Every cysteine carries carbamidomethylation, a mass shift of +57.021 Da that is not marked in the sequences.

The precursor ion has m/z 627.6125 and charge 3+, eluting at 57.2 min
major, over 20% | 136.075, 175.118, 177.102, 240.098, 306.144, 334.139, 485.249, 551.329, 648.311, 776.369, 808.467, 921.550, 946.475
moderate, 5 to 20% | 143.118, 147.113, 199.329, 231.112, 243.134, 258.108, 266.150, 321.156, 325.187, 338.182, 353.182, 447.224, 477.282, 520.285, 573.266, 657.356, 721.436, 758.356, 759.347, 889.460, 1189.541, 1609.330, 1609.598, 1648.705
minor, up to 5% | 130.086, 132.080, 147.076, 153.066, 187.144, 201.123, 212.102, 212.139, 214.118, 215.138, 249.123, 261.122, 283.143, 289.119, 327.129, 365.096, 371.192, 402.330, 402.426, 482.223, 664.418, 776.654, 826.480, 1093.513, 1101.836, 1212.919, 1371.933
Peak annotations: 175.118 is y1 | 338.182 is y2 | 485.249 is y3 | 648.311 is y4 | 776.369 is y5 | 889.460 is y6 | 946.475 is y7 | 1093.513 is y8 | 258.108 is b2 | 371.192 is b3 | 321.156 is y2-NH3 | 759.347 is y5-NH3 | 1189.541 is y9-CH4SO | 240.098 is b2-H2O | 353.182 is b3-H2O | 482.223 is b4-H2O | 365.096 is int. CM[Oxidation]G | 136.075 is immonium Y
Putative peptide: EQLEQCM[Oxidation]GLQYFYR
Confidence: 0.99
Modified residues: oxidation on M7
Chemical formula: C82H121N21O26S2
Calculated mass: 1879.8233 Da
Precursor error: -4.1 ppm

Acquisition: Organism(s): Schistosoma mansoni. The protease here was trypsin. Instrument: Q Exactive HF.